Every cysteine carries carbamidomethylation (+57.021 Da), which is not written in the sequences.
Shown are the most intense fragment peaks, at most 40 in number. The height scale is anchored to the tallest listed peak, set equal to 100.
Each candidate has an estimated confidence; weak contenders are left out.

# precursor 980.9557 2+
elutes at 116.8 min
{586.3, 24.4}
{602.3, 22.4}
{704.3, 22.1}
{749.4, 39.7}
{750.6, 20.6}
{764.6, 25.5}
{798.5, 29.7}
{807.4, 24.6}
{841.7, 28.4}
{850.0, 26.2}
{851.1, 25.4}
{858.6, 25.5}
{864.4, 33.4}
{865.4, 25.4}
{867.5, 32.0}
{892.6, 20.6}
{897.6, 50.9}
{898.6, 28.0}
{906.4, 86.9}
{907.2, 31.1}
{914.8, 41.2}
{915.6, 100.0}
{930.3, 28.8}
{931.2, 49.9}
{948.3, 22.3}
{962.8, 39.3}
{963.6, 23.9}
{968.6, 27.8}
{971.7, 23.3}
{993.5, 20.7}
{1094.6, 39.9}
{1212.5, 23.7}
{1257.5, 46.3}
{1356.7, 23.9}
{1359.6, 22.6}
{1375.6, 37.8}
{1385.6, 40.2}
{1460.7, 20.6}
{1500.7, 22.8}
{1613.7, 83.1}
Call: GDKSLTFN[Deamidated]ETYQDISEL
Certainty: firm
Modified residues: deamidation on N8
Chemical formula: C85H129N19O34
Theoretical neutral mass: 1959.8949 Da
Error: +1.0 ppm
Explained intensity: 46%
Cleavages seen: 11 of 16
Source protein: Antithrombin-III (SERPINC1, P01008)
Precursor neutral mass: 1959.897 Da
Residues the ladder does not order: G1-L5, S15-E16
Annotated peaks:
mz,ion
602.3,b6
704.3,y6
749.4,b7
807.4,b14^2+
864.4,b8
867.5,y7
915.6,b16^2+
968.6,y8
993.5,b9
1094.6,b10
1212.5,y10
1257.5,b11
1359.6,y11
1385.6,b12
1460.7,y12
1500.7,b13
1613.7,b14

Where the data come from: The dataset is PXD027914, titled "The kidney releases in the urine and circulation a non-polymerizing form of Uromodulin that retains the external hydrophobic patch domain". The sample is from Homo sapiens. Proteolysis was carried out with chymotrypsin. The data were collected using CID fragmentation. MS2 resolution: low (0.5 m/z tolerance).